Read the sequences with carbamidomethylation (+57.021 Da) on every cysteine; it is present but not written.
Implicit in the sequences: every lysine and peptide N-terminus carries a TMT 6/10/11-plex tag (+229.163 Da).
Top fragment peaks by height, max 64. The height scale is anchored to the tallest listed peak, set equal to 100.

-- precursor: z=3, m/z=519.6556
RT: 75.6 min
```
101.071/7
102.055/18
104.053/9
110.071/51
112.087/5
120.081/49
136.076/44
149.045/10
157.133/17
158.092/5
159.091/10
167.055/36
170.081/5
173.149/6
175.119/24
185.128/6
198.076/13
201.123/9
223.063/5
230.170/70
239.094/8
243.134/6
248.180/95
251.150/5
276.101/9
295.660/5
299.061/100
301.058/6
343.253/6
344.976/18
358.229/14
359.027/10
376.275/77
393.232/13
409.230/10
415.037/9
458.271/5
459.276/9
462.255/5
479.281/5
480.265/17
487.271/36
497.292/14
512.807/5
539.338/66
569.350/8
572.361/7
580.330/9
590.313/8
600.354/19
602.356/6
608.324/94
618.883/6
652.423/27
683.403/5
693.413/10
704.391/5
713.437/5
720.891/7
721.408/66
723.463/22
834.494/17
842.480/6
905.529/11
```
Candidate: YSQILALYK 99%
Calculated monoisotopic mass: 1555.9380 Da | Matched intensity: 44%
Fragment assignments: b(3) at 608.324, y(1) at 376.275, tag ion at 230.170, y(2) at 539.338, b(4) at 721.408, Y immonium at 136.076, y(3) at 652.423, y(4) at 723.463, b(5) at 834.494, b(2) at 480.265, b(1) at 393.232, b(6) at 905.529, a(4) at 693.413, a(3) at 580.330, b(3)-18 at 590.313, Q immonium at 101.071, b(2)-18 at 462.255

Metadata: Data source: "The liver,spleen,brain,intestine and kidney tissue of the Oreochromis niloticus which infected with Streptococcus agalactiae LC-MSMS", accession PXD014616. Origin (species): Oreochromis niloticus niloticus. Recorded for this sample: fraction: 10. Proteolytic enzyme: trypsin. Tandem mass spectra were obtained on Q Exactive by means of HCD fragmentation.